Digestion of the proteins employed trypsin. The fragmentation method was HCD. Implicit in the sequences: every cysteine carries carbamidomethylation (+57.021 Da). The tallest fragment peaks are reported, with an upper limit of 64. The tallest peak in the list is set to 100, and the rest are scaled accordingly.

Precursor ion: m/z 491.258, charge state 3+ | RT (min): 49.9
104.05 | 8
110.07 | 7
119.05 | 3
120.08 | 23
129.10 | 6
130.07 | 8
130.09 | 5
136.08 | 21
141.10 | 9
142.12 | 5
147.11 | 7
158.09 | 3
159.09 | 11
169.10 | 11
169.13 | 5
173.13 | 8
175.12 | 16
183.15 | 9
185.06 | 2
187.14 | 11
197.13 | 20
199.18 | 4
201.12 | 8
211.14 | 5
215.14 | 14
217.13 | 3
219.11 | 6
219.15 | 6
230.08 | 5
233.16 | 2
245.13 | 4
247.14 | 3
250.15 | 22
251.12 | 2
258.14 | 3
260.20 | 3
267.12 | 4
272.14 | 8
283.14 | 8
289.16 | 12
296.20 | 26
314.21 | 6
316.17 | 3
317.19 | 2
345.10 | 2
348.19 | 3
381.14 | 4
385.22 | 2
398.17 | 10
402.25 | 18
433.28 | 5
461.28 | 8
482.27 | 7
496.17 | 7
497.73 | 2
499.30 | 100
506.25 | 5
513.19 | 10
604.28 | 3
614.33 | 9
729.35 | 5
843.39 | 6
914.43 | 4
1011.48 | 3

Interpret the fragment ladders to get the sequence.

Precursor record: m/z 491.258 | charge 3+ | neutral mass 1470.752 Da.

y series, reading in from the C-terminus, initial value water plus a proton (19.018):
y1 175.12: +156.10 = R
y2 289.16: +114.04 = N
y3 402.25: +113.09 = L/I
y4 499.30: +97.05 = P
y5 614.33: +115.03 = D
y6 729.35: +115.02 = D
y7 843.39: +114.04 = N
y8 914.43: +71.04 = A
y9 1011.48: +97.05 = P
Mass difference, last y ion to MH+: 460.28 = residues not identified by this step

With a proton (1.007) as the starting point, the b ladder from the N-terminus reads:
b2 215.14: +214.13 = possibly L/I + T
b3 314.21: +99.07 = V
b4 461.28: +147.07 = F

Partial sequence: {214.13}VFPANDDPLNR. I and L are not distinguished.

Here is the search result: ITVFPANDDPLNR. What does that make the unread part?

Gap 214.13 -> IT (214.132)
Calculated mass 1470.747 Da; observed 1470.752 Da.

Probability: 0.99
Assigned peaks:
120.08  F immonium
141.10  int. PA-CO
158.09  y1-NH3+
169.10  int. PA
173.13  int. TV-CO
175.12  y1+
183.15  int. PL-CO
187.14  a2+
197.13  b2-H2O+
201.12  int. TV
211.14  int. PL
215.14  b2+
217.13  int. FP-CO
219.15  int. VF-CO
230.08  int. ND
245.13  int. FP
247.14  int. VF
250.15  y4++
272.14  y2-NH3+
283.14  int. PAN
289.16  y2+
296.20  b3-H2O+
314.21  b3+
316.17  int. FPA
345.10  int. NDD
348.19  int. TVF
385.22  y3-NH3+
398.17  int. PAND
402.25  y3+
433.28  a4+
461.28  b4+
482.27  y4-NH3+
497.73  y9-NH3++
499.30  y4+
506.25  y9++
513.19  int. PANDD
614.33  y5+
729.35  y6+
843.39  y7+
914.43  y8+
1011.48  y9+